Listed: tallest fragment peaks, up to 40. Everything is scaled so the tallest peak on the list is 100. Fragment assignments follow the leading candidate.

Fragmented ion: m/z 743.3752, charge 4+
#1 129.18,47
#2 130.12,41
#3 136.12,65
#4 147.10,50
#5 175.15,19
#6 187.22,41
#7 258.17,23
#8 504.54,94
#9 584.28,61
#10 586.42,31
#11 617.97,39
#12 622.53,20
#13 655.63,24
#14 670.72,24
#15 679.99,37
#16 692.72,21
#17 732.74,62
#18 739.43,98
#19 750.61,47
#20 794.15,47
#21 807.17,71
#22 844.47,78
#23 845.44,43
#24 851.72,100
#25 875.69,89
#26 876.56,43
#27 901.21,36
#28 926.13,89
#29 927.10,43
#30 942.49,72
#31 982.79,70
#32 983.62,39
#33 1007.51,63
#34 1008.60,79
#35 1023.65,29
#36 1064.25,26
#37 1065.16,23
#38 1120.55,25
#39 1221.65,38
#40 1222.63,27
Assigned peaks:
147.10,y1 +K
692.72,y11^2+
750.61,y12^2+ +D
807.17,y13^2+ +L
926.13,y15^2+ +TH
617.97,y15^3+
1064.25,y17^2+ +YL
844.47,b7
1120.55,b9 +YL
679.99,b11^2+ +TH
794.15,b13^2+ +LD
942.49,b23^3+
129.18,y1-H2O
258.17,y2-H2O
504.54,b8^2+ or y8^2+
584.28,y14^3+ or b14^3+
655.63,y16^3+ or b16^3+
875.69,y14^2+ or b14^2+
982.79,y16^2+ or b16^2+
1007.51,y8 or b8
1221.65,y10 or b10
136.12,Y immonium
845.44,b7 iso1
Best match: NMRETLVYLTHLDYVDTERIMTEK [90%]
Mods: none
Precursor error: +3.0 ppm
Share of listed intensity explained: 62%
From protein: Exportin-1 (XPO1, O14980)

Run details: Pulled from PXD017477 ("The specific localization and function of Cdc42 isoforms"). In terms of species, the sample is from Homo sapiens. The sample: strain: HEK; material: cell lysate; extract: GFP-Trap immunoprecipitation, on-bead trypsin/LysC digest; time: 2 days after transfection. Digestion of the proteins employed trypsin. Fragmentation was carried out by HCD, with Orbitrap Fusion as the instrument. Expect fragment mass errors of up to 0.5 m/z.